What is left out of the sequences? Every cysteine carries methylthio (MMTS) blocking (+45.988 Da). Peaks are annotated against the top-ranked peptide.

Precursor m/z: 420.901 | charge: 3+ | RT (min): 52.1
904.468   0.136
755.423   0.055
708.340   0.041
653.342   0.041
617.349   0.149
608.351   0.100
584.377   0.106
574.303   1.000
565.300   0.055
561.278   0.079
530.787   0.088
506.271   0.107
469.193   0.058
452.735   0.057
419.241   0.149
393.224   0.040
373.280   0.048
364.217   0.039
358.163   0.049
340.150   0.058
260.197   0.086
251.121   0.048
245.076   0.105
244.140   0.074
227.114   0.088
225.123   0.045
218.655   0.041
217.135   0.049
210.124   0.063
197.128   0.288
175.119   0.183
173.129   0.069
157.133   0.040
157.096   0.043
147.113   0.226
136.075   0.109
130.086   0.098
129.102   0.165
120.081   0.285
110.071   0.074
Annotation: 120.081 (imm F); 173.129 (a2); 175.119 (y1); 210.124 (y3++); 244.140 (internal SR); 419.241 (y3); 452.735 (y8++); 506.271 (y4); 530.787 (y9++); 565.300 (y10-H2O++); 574.303 (y10++); 608.351 (b6); 653.342 (y5); 755.423 (b7); 904.468 (y8)
Ranked matches:
#1 ISRPPGFSPFR [0.99]
Cleavages seen: 7 of 10; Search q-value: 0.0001; Residues whose order the peaks leave open: P4-G6, P9-F10

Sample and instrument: The analysed material came from Rattus norvegicus. Experimental condition: strain: BXH6 recombinant inbred; material: liver; genotype: wild type. Digestion was done with trypsin. Note that the data were acquired on Orbitrap Exploris 480 with HCD fragmentation.